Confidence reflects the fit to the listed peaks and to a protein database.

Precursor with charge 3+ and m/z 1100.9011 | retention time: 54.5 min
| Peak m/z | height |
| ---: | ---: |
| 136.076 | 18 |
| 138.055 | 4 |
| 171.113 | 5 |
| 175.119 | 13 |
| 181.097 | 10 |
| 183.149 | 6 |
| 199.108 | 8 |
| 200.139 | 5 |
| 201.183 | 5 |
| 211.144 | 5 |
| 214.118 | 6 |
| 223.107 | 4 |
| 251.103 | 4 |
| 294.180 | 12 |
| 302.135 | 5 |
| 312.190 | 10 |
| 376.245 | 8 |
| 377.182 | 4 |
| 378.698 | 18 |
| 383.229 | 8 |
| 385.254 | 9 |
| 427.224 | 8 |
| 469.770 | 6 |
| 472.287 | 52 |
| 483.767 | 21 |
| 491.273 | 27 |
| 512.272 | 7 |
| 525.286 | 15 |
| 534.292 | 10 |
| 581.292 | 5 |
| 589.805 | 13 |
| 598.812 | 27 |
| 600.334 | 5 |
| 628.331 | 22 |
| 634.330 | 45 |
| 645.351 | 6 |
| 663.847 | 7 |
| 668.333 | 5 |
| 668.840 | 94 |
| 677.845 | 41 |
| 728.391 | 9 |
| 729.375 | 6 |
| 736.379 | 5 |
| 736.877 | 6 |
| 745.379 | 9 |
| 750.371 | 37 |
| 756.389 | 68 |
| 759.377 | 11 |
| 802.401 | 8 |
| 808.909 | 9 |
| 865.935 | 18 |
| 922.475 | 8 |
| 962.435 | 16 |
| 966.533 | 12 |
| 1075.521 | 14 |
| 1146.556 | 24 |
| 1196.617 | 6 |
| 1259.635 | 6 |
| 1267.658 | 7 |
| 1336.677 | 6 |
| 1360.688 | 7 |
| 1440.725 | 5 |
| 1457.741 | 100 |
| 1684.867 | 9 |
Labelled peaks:
- y1, 175.119
- y3, 385.254
- y4, 472.287
- y7, 802.401
- y8, 962.435
- y9, 1075.521
- y10, 1146.556
- y11, 1259.635
- y12, 1360.688
- y13, 1457.741
- y13^2, 729.375
- y15, 1684.867
- b1, 376.245
- b2, 491.273
- b3, 628.331
- b4, 756.389
- b4^2, 378.698
- b5^2, 427.224
- b6, 966.533
- b6^2, 483.767
- b7^2, 534.292
- b8, 1196.617
- b8^2, 598.812
- b9, 1267.658
- b9^2, 634.330
- b10^2, 677.845
- b11^2, 759.377
- b12^2, 808.909
- b13^2, 865.935
- b14^2, 922.475
- y13-NH3, 1440.725
- b7-H2O^2, 525.286
- b8-H2O^2, 589.805
- b10-H2O, 1336.677
- b10-H2O^2, 668.840
- b11-H2O^2, 750.371
- a3, 600.334
- internal PT-CO, 171.113
- internal PT-H2O, 181.097
- internal PL-CO, 183.149
- internal PT, 199.108
- internal PL, 211.144
- internal VN, 214.118
- internal SY-CO, 223.107
- internal SY, 251.103
- internal PLT-H2O, 294.180
- internal TEA, 302.135
- internal PLT, 312.190
- internal YVN, 377.182
- internal PTIA, 383.229
- internal PLTEA, 512.272
- imm. Y, 136.076
Proposed peptide: [iTRAQ8plex]-ADHQPLTEASYVNIPTIALC[Carbamidomethyl]NTDSPLR
Probability correct: 80%
Next best: [iTRAQ8plex]-ADHQPLTEASYVNLPTIALC[Carbamidomethyl]NTDSPLR (confidence 20%)
These differ only by I and L, which have the same mass.
Observed mass: 3299.681 Da

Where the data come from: Protease used: trypsin. The spectra were recorded on Q Exactive.